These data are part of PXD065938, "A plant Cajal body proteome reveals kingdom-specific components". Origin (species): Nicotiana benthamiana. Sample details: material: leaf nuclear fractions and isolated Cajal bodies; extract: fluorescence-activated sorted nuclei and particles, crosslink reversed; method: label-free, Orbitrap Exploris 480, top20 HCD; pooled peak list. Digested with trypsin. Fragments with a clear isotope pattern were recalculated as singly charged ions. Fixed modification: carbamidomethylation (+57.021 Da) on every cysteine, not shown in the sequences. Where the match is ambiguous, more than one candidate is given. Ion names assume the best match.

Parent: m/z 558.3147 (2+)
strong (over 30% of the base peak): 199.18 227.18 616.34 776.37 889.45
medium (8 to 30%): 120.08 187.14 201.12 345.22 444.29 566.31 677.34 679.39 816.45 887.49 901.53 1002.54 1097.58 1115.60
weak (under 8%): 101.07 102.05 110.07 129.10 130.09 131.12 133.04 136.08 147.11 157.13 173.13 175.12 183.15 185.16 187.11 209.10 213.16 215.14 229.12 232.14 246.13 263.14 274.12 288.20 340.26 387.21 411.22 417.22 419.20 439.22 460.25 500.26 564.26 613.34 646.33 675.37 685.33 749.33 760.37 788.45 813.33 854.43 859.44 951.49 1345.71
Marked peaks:
m/z 175.12: y1+ +R
m/z 232.14: y2+ +G
m/z 345.22: y3+ +L
m/z 444.29: y4+ +V
m/z 616.34: y6+ +GD
m/z 776.37: y7+ +C
m/z 889.45: y8+ +L
m/z 1002.54: y9+ +L
m/z 227.18: b2+ +IL
m/z 340.26: b3+ +L
m/z 199.18: a2+
m/z 185.16: internal VL-CO
m/z 213.16: internal VL
m/z 246.13: internal LC-CO
m/z 274.12: internal LC
m/z 387.21: internal LLC
m/z 133.04: immonium C(cam)
Peptide candidates:
* ILLCGDVLGR	99%
Elemental formula: C48H86N14O14S
Monoisotopic mass: 1114.6169 Da
Explained intensity: 62%
Bonds covered: 8 of 9
Observed mass: 1114.615 Da